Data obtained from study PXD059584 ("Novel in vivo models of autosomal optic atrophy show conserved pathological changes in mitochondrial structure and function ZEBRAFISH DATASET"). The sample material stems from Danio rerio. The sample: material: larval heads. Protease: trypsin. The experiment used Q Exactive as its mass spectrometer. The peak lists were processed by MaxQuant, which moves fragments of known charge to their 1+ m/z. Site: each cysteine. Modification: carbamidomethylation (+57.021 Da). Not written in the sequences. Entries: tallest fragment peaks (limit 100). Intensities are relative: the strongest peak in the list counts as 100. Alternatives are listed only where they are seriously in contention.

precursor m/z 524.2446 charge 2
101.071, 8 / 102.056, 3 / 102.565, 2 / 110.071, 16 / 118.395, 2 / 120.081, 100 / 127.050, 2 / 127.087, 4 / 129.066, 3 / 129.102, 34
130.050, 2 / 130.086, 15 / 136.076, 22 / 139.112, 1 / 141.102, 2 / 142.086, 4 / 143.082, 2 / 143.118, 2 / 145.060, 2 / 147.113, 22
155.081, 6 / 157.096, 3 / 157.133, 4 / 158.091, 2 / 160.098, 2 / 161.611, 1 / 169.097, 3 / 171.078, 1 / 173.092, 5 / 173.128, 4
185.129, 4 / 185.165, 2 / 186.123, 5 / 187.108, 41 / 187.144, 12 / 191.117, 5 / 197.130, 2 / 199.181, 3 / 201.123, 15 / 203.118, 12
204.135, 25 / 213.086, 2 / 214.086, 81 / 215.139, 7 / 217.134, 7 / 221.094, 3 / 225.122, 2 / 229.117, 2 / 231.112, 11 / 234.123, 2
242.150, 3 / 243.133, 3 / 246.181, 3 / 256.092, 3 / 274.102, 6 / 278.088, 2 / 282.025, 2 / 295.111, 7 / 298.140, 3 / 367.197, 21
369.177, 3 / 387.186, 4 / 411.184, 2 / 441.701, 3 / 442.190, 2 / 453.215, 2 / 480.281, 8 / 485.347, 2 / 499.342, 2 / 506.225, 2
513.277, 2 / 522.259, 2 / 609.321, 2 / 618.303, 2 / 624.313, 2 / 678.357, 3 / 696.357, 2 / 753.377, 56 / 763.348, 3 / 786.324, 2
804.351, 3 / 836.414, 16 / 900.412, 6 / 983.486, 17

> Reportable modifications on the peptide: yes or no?
Yes, it bears oxidation on M2.

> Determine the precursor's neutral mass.
1046.475 Da, from (m/z − 1.00728) × 2.

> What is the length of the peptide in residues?
It contains 9 residues.

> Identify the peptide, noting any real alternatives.
FM(+15.99)GSELYGK
Conf.: 99%

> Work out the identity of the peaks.
immonium E 102.056; immonium F 120.081; GS-H2O internal 127.050; y1-H2O 129.102; y1-NH3 130.086; immonium Y 136.076; GS internal 145.060; y1 147.113; y2-H2O 186.123; y2-NH3 187.108; y2 204.135; EL-CO internal 215.139; YG internal 221.094; EL-H2O internal 225.122; b2-CH4SO 231.112; EL internal 243.133; GSE-H2O internal 256.092; GSE internal 274.102; b2 295.111; y3 367.197; GSEL internal 387.186; y8-H2O++ 441.701; y4 480.281; y5 609.321; y6 696.357; y7 753.377; y8-CH4SO 836.414; y8 900.412